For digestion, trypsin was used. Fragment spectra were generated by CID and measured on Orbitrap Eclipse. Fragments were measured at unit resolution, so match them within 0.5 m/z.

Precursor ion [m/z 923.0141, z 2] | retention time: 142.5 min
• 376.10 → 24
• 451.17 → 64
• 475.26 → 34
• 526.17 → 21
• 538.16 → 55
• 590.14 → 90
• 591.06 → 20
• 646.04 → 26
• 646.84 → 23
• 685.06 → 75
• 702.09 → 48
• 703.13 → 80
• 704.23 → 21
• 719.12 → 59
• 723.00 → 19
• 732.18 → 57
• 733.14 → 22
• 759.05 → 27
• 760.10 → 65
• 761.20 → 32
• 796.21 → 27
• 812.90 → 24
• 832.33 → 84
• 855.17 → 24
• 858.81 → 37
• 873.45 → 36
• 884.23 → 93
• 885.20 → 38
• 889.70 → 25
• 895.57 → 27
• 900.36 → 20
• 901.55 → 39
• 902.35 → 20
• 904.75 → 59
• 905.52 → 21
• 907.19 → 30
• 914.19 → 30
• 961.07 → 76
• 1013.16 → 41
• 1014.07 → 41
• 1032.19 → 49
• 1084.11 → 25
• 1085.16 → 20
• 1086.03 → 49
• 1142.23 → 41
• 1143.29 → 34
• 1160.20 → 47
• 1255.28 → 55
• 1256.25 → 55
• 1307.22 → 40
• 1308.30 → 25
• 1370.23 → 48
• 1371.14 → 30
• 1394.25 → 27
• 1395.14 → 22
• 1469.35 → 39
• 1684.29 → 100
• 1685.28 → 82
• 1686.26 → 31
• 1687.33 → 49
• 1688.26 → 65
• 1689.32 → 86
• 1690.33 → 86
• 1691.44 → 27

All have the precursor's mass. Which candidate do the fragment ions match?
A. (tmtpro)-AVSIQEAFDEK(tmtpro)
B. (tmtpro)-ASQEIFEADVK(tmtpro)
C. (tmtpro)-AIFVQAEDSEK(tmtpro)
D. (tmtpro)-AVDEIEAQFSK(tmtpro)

Choice D, (tmtpro)-AVDEIEAQFSK(tmtpro).

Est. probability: 99%
Fragment ions:
451.17: y1
538.16: y2
685.06: y3
884.23: y5
1013.16: y6
1255.28: y8
1370.23: y9
1469.35: y10
376.10: b1
475.26: b2
590.14: b3
719.12: b4
832.33: b5
961.07: b6
1032.19: b7
1160.20: b8
1307.22: b9
1394.25: b10
796.21: y4-17
591.06: b3 13C
885.20: y5 13C
1256.25: y8 13C
1308.30: b9 13C
1371.14: y9 13C
1395.14: b10 13C